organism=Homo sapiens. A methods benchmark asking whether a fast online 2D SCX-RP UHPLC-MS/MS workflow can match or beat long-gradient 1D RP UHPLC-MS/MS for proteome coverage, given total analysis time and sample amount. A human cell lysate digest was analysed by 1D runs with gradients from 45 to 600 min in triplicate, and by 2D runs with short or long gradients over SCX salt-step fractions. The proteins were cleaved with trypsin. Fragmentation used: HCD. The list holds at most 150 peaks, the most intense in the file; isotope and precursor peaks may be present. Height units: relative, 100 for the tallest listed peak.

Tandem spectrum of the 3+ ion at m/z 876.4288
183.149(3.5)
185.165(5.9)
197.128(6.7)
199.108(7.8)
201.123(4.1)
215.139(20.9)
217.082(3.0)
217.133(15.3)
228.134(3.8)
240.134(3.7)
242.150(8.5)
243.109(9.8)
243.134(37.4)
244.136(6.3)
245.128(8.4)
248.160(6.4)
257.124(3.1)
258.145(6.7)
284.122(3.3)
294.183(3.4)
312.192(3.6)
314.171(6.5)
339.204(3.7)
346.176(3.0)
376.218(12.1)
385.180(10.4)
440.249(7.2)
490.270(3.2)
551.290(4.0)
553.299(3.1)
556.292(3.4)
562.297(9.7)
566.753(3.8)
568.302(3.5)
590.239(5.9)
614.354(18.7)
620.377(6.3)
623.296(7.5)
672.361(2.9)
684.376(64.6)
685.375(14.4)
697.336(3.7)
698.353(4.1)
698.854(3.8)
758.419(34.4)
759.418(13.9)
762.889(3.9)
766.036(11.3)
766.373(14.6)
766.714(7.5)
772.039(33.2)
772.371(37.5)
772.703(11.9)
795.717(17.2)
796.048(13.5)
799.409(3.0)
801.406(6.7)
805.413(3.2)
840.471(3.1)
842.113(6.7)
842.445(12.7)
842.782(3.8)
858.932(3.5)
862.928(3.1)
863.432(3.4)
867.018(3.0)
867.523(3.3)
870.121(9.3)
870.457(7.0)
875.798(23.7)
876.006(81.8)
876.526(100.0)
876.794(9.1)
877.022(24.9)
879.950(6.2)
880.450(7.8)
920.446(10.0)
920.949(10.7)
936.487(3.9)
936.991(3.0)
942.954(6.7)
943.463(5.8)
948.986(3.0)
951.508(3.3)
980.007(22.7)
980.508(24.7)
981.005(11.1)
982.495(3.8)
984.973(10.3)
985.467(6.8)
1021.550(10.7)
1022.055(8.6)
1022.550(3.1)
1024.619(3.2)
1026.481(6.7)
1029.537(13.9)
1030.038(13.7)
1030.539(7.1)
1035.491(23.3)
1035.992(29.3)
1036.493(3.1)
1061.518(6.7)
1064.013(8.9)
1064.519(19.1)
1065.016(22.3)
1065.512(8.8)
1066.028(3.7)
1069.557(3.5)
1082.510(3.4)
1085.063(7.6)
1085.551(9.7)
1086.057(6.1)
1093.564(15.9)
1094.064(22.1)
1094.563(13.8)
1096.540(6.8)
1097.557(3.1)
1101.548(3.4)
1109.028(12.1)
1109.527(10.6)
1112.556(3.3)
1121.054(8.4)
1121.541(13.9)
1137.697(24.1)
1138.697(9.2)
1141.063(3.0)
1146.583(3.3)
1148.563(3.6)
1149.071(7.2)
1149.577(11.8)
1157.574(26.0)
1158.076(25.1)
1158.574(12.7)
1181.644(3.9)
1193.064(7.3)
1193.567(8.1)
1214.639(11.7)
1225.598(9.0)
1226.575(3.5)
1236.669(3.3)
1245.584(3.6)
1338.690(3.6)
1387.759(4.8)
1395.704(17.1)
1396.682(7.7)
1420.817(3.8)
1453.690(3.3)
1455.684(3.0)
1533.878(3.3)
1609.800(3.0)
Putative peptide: LEAPFTQ(+0.98)DDTLGLENSHPVWTQK, very high, 99%
Mods: deamidation on Q7
Mass error: +3.6 ppm
Intensity explained: 30%
Source protein: Transforming acidic coiled-coil-containing protein 3 (TACC3, Q9Y6A5)
Position in protein: 78-100
Order taken from the database: L1-E2, T10-L11, S16-H17, P18-V19, T21-K23
Identified fragments:
y20+++ isotope	772.371
b2	243.134
y6	758.419
y20+++	772.039
y18++ isotope	1035.992
y18++	1035.491
a2	215.139
y21+++	795.717
y12	1395.704
y6 isotope	759.418
y21+++ isotope	796.048
y3	376.218
y19++	1109.028
y20+++ 2nd isotope	772.703
y20-H2O++ 2nd isotope	1149.577
y16++ isotope	920.949
y19++ isotope	1109.527
y17++	984.973
y16++	920.446
y4	562.297
y10	1225.598
y21++ isotope	1193.567
y21++	1193.064
y20-H2O++ isotope	1149.071
y17++ isotope	985.467
y9	1096.540
y2-NH3	258.145
y18-H2O++	1026.481
b3	314.171
b2 isotope	244.136
y12++	698.353
y12++ isotope	698.854
y8	982.495
y20-H2O++	1148.563
y11	1338.690
y15++ isotope	863.432
y14++	805.413
y18++ 2nd isotope	1036.493
y15++	862.928
internal PFT	346.176